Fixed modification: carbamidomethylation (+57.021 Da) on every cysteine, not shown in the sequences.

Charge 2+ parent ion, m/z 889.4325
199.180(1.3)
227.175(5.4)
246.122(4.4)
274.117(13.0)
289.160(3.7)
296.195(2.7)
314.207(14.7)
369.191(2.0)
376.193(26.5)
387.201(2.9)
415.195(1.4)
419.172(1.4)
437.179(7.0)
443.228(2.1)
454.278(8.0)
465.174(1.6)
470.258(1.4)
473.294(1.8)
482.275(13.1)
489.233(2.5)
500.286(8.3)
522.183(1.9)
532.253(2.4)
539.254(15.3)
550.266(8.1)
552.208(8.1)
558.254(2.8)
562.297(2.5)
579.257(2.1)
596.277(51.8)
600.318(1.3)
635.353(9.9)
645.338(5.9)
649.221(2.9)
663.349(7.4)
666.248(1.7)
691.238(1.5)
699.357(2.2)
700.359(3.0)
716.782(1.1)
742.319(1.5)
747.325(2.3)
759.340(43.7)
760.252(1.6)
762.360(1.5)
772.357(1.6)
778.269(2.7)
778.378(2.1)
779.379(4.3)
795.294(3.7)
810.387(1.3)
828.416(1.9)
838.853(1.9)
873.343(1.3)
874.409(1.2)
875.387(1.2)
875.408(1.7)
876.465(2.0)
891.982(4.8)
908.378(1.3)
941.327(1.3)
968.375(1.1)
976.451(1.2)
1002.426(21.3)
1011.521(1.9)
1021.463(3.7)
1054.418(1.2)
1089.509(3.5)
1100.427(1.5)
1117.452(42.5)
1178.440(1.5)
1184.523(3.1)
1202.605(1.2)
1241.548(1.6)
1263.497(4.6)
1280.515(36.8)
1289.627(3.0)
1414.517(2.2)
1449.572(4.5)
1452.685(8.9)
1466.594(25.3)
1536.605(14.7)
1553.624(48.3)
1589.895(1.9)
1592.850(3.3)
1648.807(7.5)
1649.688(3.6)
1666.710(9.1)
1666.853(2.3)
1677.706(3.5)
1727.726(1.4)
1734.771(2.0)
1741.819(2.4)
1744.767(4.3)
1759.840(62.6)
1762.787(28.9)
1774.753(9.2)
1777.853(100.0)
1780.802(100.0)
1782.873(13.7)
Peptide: EPVYSLDFQHGATWK 90%
Species: Mus musculus
Precursor neutral mass: 1776.850 Da
Residues the ladder does not order: P2-V3, S5-L6, D7-Q9, G11-K15
Peaks accounted for: b4 = 489.233, b5-H2O = 558.254, y5 = 562.297, y6 = 699.357, y7-NH3 = 810.387, y9 = 1089.509, y11 = 1289.627, y12 = 1452.685, y14 = 1648.807, parent = 1777.853

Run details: Species: Mus musculus. Cleaved with trypsin. What were the spectra measured on? timsTOF Pro. The software merged each recognised isotope cluster into one peak at charge 1.